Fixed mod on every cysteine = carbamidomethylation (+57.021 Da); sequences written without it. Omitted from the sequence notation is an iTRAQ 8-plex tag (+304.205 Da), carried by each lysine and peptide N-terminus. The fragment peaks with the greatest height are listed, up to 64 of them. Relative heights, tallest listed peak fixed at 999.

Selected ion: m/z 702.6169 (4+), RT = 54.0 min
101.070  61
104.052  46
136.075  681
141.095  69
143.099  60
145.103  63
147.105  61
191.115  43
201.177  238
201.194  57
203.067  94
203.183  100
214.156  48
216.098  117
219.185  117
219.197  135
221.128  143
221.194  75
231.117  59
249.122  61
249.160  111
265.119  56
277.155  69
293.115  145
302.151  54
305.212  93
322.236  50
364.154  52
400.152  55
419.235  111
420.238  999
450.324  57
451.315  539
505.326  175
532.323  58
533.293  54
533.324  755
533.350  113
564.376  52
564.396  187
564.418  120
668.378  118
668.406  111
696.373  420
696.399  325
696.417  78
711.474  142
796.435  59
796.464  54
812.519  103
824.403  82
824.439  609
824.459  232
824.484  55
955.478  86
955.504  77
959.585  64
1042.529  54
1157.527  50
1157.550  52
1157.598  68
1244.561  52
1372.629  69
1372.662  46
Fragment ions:
y1 +K 451.315
y2 +L 564.396
y3 +F 711.474
y4 +T 812.519
y5 +F 959.585
b1 +D 420.238
b2 +L 533.324
b3 +Y 696.399
b4 +Q 824.439
b5 +M 955.478
b6 +S 1042.529
b7 +D 1157.550
b8 +S 1244.561
b9 +Q 1372.629
a2 505.326
internal-SD 203.067
internal-SQ 216.098
internal-FT-CO 221.128
internal-FT 249.122
internal-LY-CO 249.160
internal-LY 277.155
immonium Q 101.070
immonium M 104.052
immonium Y 136.075
tag ion 305.212
Top hit: DLYQMSDSQLYEAFTFLK, 99%
Modified residues: only the fixed ones; Intensity explained: 62%; Protein match: Amidohydrolase-related domain-containing protein (CRMP1, A0ABI7Y6J8); Protein positions: 286-303; Measured neutral mass: 2806.438 Da; Stretches of unproven order: L10-A13

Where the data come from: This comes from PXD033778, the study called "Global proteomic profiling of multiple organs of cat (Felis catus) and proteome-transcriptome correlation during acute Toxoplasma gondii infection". Species of origin: Felis catus. The sample: time: 7 days post-infection. The enzyme used for digestion was trypsin. Instrument | TripleTOF 5600.